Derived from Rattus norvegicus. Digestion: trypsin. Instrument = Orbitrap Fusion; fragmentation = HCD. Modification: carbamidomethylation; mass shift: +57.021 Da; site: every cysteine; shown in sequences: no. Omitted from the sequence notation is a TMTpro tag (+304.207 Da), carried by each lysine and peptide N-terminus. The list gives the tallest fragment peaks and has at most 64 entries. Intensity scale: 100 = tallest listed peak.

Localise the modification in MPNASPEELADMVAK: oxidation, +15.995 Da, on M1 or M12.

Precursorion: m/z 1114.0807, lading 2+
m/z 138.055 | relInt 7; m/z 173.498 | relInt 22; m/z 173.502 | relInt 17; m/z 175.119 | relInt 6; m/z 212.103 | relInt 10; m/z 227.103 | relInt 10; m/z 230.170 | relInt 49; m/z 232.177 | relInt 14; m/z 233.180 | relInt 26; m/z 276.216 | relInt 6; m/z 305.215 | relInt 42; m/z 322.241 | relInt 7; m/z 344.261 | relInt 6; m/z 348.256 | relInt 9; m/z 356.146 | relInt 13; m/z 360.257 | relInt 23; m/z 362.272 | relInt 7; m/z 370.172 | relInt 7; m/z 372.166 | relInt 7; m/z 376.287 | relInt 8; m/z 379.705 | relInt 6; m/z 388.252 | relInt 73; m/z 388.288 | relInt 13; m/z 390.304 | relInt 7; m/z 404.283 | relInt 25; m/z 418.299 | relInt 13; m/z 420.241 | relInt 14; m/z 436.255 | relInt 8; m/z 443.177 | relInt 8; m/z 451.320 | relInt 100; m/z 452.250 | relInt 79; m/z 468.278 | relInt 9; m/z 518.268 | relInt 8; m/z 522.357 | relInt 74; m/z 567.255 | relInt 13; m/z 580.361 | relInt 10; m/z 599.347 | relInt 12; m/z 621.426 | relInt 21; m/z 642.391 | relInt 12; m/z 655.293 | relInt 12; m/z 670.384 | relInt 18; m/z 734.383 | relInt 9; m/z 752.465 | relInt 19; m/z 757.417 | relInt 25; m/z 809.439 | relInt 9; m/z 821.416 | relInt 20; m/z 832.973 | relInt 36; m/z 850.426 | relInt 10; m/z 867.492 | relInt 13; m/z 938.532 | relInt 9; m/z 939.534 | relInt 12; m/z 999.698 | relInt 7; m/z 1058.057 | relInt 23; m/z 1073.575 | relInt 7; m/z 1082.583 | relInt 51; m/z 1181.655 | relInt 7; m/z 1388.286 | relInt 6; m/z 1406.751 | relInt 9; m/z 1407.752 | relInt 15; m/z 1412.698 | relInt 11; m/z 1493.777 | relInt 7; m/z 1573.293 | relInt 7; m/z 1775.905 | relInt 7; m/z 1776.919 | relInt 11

Site assignment: M1 (M(ox)PNASPEELADMVAK). Agreement with b1 at 452.250, y4 at 752.465 and b5 at 821.416 is found for M1 but not for M12.

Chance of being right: 99%
Ion assignments: 305.215 [tag ion] | 356.146 [int(PEE)] | 370.172 [int(PNAS)] | 443.177 [int(SPEE)] | 451.320 [y1] | 452.250 [b1] | 522.357 [y2] | 599.347 [b3-CH4SO] | 621.426 [y3] | 655.293 [int(PEELAD)] | 670.384 [b4-CH4SO] | 734.383 [b4] | 752.465 [y4] | 757.417 [b5-CH4SO] | 821.416 [b5] | 867.492 [y5] | 938.532 [y6] | 1406.751 [y10] | 1493.777 [y11] | 1775.905 [y14] | 1776.919 [y14 iso1]